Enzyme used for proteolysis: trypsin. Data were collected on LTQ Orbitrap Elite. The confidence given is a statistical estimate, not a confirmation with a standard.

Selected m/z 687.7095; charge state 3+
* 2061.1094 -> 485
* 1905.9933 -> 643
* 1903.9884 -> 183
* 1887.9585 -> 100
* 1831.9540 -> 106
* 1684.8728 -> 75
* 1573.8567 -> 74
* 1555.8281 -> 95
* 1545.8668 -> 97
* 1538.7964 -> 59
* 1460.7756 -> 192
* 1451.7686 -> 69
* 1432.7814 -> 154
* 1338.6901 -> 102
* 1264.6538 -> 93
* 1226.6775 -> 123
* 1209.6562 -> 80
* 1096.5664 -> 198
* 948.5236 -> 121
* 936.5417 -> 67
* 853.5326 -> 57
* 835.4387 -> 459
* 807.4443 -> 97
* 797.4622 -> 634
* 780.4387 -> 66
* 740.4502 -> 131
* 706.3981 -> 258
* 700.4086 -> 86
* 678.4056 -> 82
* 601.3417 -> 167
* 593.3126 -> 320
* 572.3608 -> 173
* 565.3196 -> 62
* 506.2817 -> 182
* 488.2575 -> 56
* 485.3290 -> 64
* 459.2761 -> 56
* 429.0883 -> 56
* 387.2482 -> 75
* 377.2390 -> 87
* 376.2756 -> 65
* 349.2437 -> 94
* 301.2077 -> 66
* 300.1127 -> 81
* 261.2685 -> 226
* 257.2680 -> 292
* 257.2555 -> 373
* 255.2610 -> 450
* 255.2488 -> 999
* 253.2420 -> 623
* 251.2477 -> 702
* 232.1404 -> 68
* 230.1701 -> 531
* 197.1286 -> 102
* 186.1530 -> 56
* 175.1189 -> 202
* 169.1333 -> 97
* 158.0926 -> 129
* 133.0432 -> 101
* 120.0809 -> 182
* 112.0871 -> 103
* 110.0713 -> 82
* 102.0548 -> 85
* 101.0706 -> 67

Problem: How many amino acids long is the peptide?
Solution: A total of 15 residues.

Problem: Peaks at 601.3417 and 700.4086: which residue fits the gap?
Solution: Taking the difference yields 99.0669, in agreement with valine (V), residue mass 99.0684.

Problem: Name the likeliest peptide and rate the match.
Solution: [+229.1629]-FESLELC[+57.0215]RPVLQQGR
Reliability: secure

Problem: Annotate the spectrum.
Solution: 101.0706 -> imm Q, 102.0548 -> imm E, 112.0871 -> imm R-17, 120.0809 -> imm F, 133.0432 -> imm C(cam), 158.0926 -> y1-17, 175.1189 -> y1, 230.1701 -> whole tag, 232.1404 -> y2, 349.2437 -> a1, 377.2390 -> b1, 488.2575 -> y4, 506.2817 -> b2, 565.3196 -> a3, 593.3126 -> b3, 601.3417 -> y5, 678.4056 -> a4, 700.4086 -> y6, 706.3981 -> b4, 780.4387 -> y7-17, 797.4622 -> y7, 807.4443 -> a5, 835.4387 -> b5, 936.5417 -> y8-17, 948.5236 -> b6, 1096.5664 -> y9-17, 1209.6562 -> y10-17, 1226.6775 -> y10, 1264.6538 -> b8, 1338.6901 -> y11-17, 1432.7814 -> a10, 1451.7686 -> y12-17, 1460.7756 -> b10, 1538.7964 -> y13-17, 1545.8668 -> a11, 1555.8281 -> y13, 1573.8567 -> b11, 1684.8728 -> y14, 2061.1094 -> prec

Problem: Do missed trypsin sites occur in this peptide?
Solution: None present.

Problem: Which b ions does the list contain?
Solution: b1, b2, b3, b4, b5, b6, b8, b10 and b11.

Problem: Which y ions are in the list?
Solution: y1, y2, y4, y5, y6, y7, y10, y13 and y14.